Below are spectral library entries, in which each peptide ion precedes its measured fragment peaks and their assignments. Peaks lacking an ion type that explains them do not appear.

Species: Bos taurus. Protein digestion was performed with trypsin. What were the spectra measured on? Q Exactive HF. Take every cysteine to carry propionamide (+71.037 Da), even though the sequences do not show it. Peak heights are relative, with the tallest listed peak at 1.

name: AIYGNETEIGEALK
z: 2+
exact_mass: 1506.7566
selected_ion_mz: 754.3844
# | mass/charge | rel. int. | ion
:-: | :-: | :-: | :-:
1 | 129.102 | 0.265 | y1-H2O
2 | 136.075 | 1.000 | imm. Y
3 | 143.118 | 0.242 | int IG-CO
4 | 147.113 | 0.156 | y1
5 | 157.133 | 0.951 | a2
6 | 171.113 | 0.325 | int IG
7 | 185.128 | 0.427 | b2
8 | 221.092 | 0.103 | int YG
9 | 244.093 | 0.088 | int NE
10 | 258.106 | 0.095 | int GEA
11 | 260.197 | 0.077 | y2
12 | 277.155 | 0.114 | int IY
13 | 331.234 | 0.094 | y3
14 | 348.191 | 0.090 | b3
15 | 517.295 | 0.432 | y5
16 | 630.376 | 0.162 | y6
17 | 759.417 | 0.211 | y7
18 | 860.474 | 0.543 | y8
19 | 989.517 | 0.143 | y9
20 | 1103.556 | 0.138 | y10
21 | 1143.557 | 0.085 | y11-NH3
22 | 1160.580 | 0.513 | y11
23 | 1323.638 | 0.219 | y12
Est. probability: 0.99

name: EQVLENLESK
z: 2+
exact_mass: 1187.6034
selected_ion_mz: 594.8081
# | mass/charge | rel. int. | ion
:-: | :-: | :-: | :-:
1 | 84.045 | 0.162 | imm. E-H2O
2 | 84.081 | 0.422 | imm. K-NH3
3 | 86.097 | 0.773 | imm. L/I
4 | 102.055 | 0.179 | a1
5 | 129.102 | 0.699 | y1-H2O
6 | 130.086 | 0.324 | y1-NH3
7 | 147.113 | 1.000 | y1
8 | 234.145 | 0.133 | y2
9 | 240.098 | 0.345 | b2-H2O
10 | 258.113 | 0.153 | b2
11 | 339.164 | 0.280 | b3-H2O
12 | 363.188 | 0.124 | y3
13 | 476.266 | 0.119 | y4
14 | 590.315 | 0.122 | y5
15 | 719.357 | 0.328 | y6
16 | 832.443 | 0.247 | y7
17 | 931.506 | 0.216 | y8
Est. probability: 0.99

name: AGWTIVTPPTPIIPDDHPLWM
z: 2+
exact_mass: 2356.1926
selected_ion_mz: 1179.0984
# | mass/charge | rel. int. | ion
:-: | :-: | :-: | :-:
1 | 201.123 | 0.051 | int VT
2 | 211.145 | 0.043 | int PI
3 | 296.161 | 0.047 | int TPP
4 | 296.197 | 0.033 | int TIV-H2O
5 | 314.207 | 0.044 | int TIV
6 | 315.145 | 0.065 | b3
7 | 336.138 | 0.035 | y2
8 | 388.197 | 0.040 | a4
9 | 398.181 | 0.254 | b4-H2O
10 | 416.194 | 0.194 | b4
11 | 465.171 | 0.066 | int PDDH
12 | 501.281 | 0.100 | a5
13 | 506.294 | 0.032 | int PPTPI
14 | 511.266 | 0.229 | b5-H2O
15 | 529.275 | 0.114 | b5
16 | 546.271 | 0.093 | y4
17 | 600.349 | 0.079 | a6
18 | 610.334 | 0.069 | b6-H2O
19 | 619.383 | 0.139 | int PPTPII
20 | 628.344 | 0.069 | b6
21 | 675.311 | 0.063 | int PDDHPL
22 | 683.339 | 0.070 | y5
23 | 701.395 | 0.033 | a7
24 | 711.387 | 0.115 | b7-H2O
25 | 729.389 | 0.099 | b7
26 | 798.363 | 0.043 | y6
27 | 814.912 | 0.170 | y14²⁺
28 | 1010.435 | 0.395 | y8
29 | 1123.521 | 0.064 | y9
30 | 1333.676 | 0.148 | y11
31 | 1416.688 | 0.035 | y12-H2O
32 | 1434.710 | 0.118 | y12
33 | 1531.755 | 0.136 | y13
34 | 1610.781 | 0.051 | y14-H2O
35 | 1628.813 | 1.000 | y14
36 | 1729.864 | 0.248 | y15
37 | 1828.921 | 0.091 | y16
Est. probability: 0.99

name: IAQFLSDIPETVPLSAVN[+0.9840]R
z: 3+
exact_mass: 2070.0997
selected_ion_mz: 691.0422
# | mass/charge | rel. int. | ion
:-: | :-: | :-: | :-:
1 | 157.134 | 0.041 | a2
2 | 171.113 | 0.022 | int AV
3 | 173.129 | 0.052 | int LS-CO
4 | 175.119 | 0.173 | y1
5 | 183.150 | 0.144 | int IP-CO
6 | 185.129 | 0.050 | b2
7 | 197.128 | 0.025 | int VP
8 | 199.108 | 0.102 | int PE-CO
9 | 200.103 | 0.034 | int AQ
10 | 201.123 | 0.051 | int LS
11 | 211.145 | 0.085 | int IP
12 | 227.103 | 0.151 | int PE
13 | 233.164 | 0.044 | int FL-CO
14 | 261.159 | 0.037 | int FL
15 | 276.134 | 0.024 | int QF
16 | 290.147 | 0.068 | y2
17 | 298.175 | 0.028 | int TVP
18 | 310.140 | 0.263 | int PET-H2O
19 | 313.187 | 0.059 | b3
20 | 316.151 | 0.027 | int LSD
21 | 328.151 | 0.128 | int PET
22 | 370.207 | 0.032 | y7-H2O²⁺
23 | 379.214 | 0.185 | y7²⁺
24 | 389.215 | 0.039 | y3
25 | 427.221 | 0.028 | int PETV
26 | 460.252 | 0.094 | b4
27 | 463.220 | 0.024 | int FLSD
28 | 547.285 | 0.185 | y5
29 | 573.344 | 0.043 | b5
30 | 583.309 | 0.054 | y11-H2O²⁺
31 | 592.320 | 0.033 | y11²⁺
32 | 642.353 | 0.021 | b6-H2O
33 | 660.372 | 0.094 | b6
34 | 740.383 | 0.027 | y7-NH3
35 | 757.420 | 1.000 | y7
36 | 775.396 | 0.172 | b7
37 | 856.488 | 0.031 | y8
38 | 870.478 | 0.039 | b8-H2O
39 | 871.461 | 0.038 | b8-NH3
40 | 888.471 | 0.156 | b8
41 | 957.530 | 0.048 | y9
Est. probability: 0.99